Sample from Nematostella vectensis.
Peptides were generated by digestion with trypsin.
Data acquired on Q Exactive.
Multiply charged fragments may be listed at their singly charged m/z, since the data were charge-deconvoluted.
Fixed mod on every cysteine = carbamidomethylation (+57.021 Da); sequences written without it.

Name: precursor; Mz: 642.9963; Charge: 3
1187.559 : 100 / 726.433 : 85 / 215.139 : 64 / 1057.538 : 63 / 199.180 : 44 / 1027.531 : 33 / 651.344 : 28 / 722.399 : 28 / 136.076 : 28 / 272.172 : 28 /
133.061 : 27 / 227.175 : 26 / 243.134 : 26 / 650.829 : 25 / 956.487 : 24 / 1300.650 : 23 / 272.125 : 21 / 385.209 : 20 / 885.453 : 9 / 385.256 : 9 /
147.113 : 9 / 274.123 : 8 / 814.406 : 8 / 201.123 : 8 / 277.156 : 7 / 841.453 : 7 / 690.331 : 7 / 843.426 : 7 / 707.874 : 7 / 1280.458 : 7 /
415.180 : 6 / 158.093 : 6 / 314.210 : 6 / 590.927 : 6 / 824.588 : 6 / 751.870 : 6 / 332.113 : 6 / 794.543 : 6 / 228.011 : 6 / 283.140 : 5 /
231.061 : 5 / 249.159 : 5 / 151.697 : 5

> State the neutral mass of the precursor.
The expression (m/z − 1.00728) × 3 evaluates to 1925.967 Da.

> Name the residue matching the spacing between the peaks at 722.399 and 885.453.
The peaks are 163.054 apart, matching tyrosine (Y) with residue mass 163.063.

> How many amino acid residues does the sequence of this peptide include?
It contains 17 residues.

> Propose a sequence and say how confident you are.
LEGDVIICAAYAHELPR - 0.99

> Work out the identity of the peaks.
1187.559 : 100 y10 / 726.433 : 85 ? / 215.139 : 64 a2 / 1057.538 : 63 ? / 199.180 : 44 int II-CO / 1027.531 : 33 y9 / 651.344 : 28 ? / 722.399 : 28 y6 / 136.076 : 28 Imm-Y / 272.172 : 28 y2 /
133.061 : 27 ? / 227.175 : 26 int II / 243.134 : 26 b2 / 650.829 : 25 y11++ / 956.487 : 24 y8 / 1300.650 : 23 y11 / 272.125 : 21 int GDV / 385.209 : 20 int GDVI / 885.453 : 9 y7 / 385.256 : 9 y3 /
147.113 : 9 ? / 274.123 : 8 int IC / 814.406 : 8 y14++ / 201.123 : 8 ? / 277.156 : 7 ? / 841.453 : 7 ? / 690.331 : 7 ? / 843.426 : 7 ? / 707.874 : 7 ? / 1280.458 : 7 ? /
415.180 : 6 b4 / 158.093 : 6 y1-NH3 / 314.210 : 6 ? / 590.927 : 6 ? / 824.588 : 6 ? / 751.870 : 6 ? / 332.113 : 6 ? / 794.543 : 6 ? / 228.011 : 6 ? / 283.140 : 5 ? /
231.061 : 5 ? / 249.159 : 5 ? / 151.697 : 5 ?

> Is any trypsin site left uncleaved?
The peptide contains none.

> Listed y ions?
y2, y3, y6, y7, y8, y9, y10, y11 and y14.